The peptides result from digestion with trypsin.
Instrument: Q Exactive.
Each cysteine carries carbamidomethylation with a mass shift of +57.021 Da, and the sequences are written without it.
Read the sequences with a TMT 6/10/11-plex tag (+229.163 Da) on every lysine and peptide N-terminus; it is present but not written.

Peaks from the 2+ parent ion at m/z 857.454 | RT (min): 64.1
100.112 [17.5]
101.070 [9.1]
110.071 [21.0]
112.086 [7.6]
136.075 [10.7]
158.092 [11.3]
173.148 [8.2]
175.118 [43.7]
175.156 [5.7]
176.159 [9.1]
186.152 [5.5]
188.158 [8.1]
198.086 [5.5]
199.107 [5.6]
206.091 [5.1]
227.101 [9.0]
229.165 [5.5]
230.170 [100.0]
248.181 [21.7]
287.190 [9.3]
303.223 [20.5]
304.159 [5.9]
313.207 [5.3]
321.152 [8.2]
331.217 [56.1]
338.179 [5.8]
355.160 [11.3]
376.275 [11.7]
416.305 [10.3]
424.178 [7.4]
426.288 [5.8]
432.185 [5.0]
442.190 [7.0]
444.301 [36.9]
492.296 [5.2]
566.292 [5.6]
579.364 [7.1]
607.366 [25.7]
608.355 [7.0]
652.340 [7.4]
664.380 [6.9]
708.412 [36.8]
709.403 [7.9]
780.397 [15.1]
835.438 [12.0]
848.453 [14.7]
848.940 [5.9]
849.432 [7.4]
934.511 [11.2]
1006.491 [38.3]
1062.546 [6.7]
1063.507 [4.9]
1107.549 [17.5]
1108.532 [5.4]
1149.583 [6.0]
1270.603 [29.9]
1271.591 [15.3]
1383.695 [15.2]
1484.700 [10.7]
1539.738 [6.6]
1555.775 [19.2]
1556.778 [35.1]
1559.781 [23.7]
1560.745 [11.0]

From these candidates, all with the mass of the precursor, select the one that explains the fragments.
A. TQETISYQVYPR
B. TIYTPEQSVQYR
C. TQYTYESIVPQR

(B)

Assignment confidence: secure, 99%
Explained peaks: imm Q at 101.070, imm R-NH3 at 112.086, imm Y at 136.075, y1-NH3 at 158.092, y1 at 175.118, internal TP at 199.107, internal PE at 227.101, intact tag at 230.170, a1 at 303.223, y2-NH3 at 321.152, b1 at 331.217, y2 at 338.179, internal PEQ at 355.160, a2 at 416.305, b2-H2O at 426.288, internal PEQS at 442.190, b2 at 444.301, a3 at 579.364, b3 at 607.366, y5 at 652.340, b4 at 708.412, y6 at 780.397, prec-H2O^2 at 848.453, prec-NH3^2 at 848.940, b6 at 934.511, y8 at 1006.491, y9 at 1107.549, y10 at 1270.603, y11 at 1383.695